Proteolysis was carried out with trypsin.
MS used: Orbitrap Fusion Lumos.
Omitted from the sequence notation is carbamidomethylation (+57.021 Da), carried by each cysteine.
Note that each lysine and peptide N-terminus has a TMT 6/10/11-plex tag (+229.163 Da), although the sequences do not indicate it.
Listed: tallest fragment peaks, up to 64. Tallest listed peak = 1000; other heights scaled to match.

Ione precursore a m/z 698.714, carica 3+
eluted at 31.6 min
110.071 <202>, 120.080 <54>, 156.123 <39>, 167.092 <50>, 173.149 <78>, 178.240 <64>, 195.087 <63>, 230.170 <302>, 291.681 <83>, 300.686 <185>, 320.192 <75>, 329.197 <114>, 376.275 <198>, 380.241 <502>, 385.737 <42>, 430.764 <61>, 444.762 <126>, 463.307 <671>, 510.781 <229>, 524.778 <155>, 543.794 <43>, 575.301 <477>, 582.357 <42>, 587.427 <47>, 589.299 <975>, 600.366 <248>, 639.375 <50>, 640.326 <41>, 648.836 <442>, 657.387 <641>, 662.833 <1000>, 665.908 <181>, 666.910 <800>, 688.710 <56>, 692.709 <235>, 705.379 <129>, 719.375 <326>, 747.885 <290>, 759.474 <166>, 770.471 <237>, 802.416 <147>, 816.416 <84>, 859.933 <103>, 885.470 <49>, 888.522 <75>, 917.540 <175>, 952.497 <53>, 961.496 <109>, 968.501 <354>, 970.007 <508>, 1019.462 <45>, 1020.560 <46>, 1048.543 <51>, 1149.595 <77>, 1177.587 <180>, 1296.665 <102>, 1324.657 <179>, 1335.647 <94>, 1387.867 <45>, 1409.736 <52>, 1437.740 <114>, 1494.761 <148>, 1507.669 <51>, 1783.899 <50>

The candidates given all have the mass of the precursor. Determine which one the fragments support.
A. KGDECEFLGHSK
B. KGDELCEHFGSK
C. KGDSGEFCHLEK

Candidate A: KGDECEFLGHSK.

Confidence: 0.99
Fragment matches: 110.07 immonium H; 120.08 immonium F; 167.09 internal-GH-CO; 195.09 internal-GH; 230.17 cleaved tag; 291.68 y3-H2O++; 300.69 y3++; 320.19 y4-H2O++; 329.20 y4++; 376.28 y1; 380.24 b3++; 385.74 y5++; 444.76 b4++; 463.31 y2; 524.78 b5++; 582.36 y3-H2O; 587.43 b1; 589.30 b6++; 600.37 y3; 639.38 y4-H2O; 657.39 y4; 662.83 b7++; 692.71 p-H2O+++; 719.38 b8++; 747.89 b9++; 759.47 b3; 770.47 y5; 816.42 b10++; 859.93 b11++; 888.52 b4; 917.54 y6; 1048.54 b5; 1149.60 a6; 1177.59 b6; 1296.67 a7; 1324.66 b7; 1335.65 y9; 1437.74 b8; 1494.76 b9